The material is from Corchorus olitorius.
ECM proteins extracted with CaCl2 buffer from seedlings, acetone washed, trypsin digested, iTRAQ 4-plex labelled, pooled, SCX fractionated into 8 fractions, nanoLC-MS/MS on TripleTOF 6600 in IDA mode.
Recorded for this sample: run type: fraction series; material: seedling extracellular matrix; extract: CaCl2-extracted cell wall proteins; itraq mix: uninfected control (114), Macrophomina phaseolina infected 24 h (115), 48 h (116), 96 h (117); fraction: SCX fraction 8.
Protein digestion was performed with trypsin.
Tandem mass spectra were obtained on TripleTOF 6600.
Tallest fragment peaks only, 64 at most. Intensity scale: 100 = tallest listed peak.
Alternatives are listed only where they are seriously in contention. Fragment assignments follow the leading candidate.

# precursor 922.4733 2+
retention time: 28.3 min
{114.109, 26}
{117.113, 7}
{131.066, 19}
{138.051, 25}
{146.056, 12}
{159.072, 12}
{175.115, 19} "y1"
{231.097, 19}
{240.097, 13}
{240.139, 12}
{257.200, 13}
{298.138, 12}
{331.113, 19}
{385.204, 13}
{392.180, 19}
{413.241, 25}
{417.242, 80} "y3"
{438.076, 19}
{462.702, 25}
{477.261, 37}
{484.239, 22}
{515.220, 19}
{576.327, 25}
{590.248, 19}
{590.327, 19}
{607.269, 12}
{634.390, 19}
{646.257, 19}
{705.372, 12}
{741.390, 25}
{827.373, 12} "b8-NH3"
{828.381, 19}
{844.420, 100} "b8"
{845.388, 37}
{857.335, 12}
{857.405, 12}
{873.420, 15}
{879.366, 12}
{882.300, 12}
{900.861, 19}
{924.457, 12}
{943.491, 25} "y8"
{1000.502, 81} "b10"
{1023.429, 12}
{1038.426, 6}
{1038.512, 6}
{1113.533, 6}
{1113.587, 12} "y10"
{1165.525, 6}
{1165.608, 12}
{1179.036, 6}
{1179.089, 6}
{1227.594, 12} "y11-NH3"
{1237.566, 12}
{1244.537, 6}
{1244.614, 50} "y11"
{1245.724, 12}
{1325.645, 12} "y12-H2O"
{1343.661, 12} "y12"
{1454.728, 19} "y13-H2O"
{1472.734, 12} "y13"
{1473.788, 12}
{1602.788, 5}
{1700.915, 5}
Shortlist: {"GSNIEVMLGVPNTDLER": 0.90}
Modified residues: none
Calculated monoisotopic mass: 1842.9146 Da
Error: +9.5 ppm
Share of listed intensity explained: 36%
Cleavages seen: 9 of 16
Source protein: glucan endo-1,3-beta-D-glucosidase (COLO4_21320, A0A1R3IU39)
Residues: 54-70
Measured neutral mass: 1842.932 Da
Residues the ladder does not order: G1-I4, P11-D14, L15-E16